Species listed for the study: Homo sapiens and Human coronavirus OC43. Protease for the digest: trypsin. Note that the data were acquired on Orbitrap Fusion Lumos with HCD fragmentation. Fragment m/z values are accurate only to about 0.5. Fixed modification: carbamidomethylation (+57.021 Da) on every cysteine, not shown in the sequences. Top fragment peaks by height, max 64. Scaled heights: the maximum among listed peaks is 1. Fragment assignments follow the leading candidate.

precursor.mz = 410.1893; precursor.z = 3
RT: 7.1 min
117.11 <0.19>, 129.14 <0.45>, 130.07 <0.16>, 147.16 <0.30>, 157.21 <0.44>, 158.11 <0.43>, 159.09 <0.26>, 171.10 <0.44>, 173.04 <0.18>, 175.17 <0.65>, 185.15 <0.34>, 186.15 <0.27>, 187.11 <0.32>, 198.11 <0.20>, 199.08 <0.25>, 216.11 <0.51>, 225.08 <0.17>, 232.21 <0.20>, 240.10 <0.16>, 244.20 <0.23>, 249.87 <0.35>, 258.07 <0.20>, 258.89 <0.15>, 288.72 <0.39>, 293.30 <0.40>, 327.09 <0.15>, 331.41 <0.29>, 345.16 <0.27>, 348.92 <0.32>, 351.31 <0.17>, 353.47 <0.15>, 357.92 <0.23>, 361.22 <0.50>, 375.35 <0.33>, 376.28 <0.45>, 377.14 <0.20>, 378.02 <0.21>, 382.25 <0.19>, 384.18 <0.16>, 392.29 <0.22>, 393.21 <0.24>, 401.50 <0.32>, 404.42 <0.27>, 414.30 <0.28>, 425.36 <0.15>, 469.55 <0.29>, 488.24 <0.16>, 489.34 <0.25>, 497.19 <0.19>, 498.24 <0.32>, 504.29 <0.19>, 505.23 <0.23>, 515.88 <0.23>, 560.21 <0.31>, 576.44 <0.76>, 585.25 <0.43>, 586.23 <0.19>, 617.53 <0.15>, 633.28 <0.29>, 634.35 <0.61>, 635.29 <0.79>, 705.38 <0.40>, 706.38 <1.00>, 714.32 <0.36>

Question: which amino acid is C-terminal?
That is arginine (R).

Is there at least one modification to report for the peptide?
No modifications to list.

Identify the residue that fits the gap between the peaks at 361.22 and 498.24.
For a gap of 137.02, the match is histidine (H), with residue mass 137.06.

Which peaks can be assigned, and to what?
y1 +R: 175.17
y3 +AD: 361.22
y4 +H: 498.24
y5 +S: 585.25
y5^2: 293.30
y6 +E: 714.32
y6^2: 357.92
y7^2 +L: 414.30
b2 +QS: 216.11
b5^2 +GEL: 258.07
b2-H2O: 198.11
b2-NH3: 199.08
b4-H2O: 384.18
b5-H2O: 497.19
p-H2O^3: 404.42
y5 isotope: 586.23

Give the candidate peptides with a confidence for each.
- QSGELESHADR - very high

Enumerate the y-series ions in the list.
y1, y3, y4, y5, y6 and y7.

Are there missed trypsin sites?
Missed cleavages: none.

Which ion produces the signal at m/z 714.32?
It is y6 at m/z 714.32: the last 6 residues (ESHADR), charge 1+.